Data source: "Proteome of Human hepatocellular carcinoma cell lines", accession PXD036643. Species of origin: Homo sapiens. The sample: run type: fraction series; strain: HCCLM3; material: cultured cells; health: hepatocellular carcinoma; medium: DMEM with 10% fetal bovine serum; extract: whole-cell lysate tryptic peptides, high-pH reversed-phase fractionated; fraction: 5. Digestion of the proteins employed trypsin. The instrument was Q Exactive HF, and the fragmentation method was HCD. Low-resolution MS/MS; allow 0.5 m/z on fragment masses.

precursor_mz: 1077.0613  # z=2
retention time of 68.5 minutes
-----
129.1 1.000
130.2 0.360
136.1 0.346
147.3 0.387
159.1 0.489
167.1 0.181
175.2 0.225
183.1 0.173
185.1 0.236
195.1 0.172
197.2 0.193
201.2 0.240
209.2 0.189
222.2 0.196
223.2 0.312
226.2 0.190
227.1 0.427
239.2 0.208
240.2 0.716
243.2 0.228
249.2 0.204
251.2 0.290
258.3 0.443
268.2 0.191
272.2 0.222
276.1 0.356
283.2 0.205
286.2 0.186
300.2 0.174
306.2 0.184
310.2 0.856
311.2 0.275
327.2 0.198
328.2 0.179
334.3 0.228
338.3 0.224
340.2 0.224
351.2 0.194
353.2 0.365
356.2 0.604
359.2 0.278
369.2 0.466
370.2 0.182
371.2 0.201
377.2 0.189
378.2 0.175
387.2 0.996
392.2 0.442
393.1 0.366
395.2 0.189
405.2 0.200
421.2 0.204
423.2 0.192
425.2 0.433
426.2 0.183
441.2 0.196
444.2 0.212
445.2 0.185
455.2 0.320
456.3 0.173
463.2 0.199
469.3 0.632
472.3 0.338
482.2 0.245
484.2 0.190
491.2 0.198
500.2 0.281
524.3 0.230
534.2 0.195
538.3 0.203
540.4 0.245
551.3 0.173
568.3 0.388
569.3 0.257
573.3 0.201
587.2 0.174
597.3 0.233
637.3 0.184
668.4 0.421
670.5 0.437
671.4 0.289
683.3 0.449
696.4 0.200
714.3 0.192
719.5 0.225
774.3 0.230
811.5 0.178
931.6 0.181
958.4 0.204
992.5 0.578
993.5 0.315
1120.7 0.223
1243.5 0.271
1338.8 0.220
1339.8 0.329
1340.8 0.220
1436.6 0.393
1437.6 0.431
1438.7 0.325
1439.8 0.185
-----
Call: EKEISLWFKPEELVDYK
Estimated confidence: near certain
Other contenders: none found
Modified residues: none
Chemical formula: C102H153N21O30
Calculated monoisotopic mass: 2152.1092 Da
Error: -0.5 ppm
Bond coverage: 11 of 16
Source protein: Nucleoside diphosphate kinase B (NME2, P22392)
Position in protein: 127-143
Protein's organism: Homo sapiens
Measured neutral mass: 2152.108 Da
Cleavage: one end was not made by the enzyme
Stretches of unproven order: E1-K2, L6-F8, P10-E12
Peak labels: 129.1 = y1-H2O, 387.2 = b3, 310.2 = y2, 240.2 = b2-H2O, 992.5 = y8, 159.1 = Imm-W, 369.2 = b3-H2O, 683.3 = b6-NH3, 258.3 = b2, 425.2 = y3, 147.3 = y1, 136.1 = Imm-Y, 472.3 = a4, 993.5 = y8 M+1, 500.2 = b4, 359.2 = a3, 524.3 = y4, 1120.7 = y9, 637.3 = y5, 587.2 = b5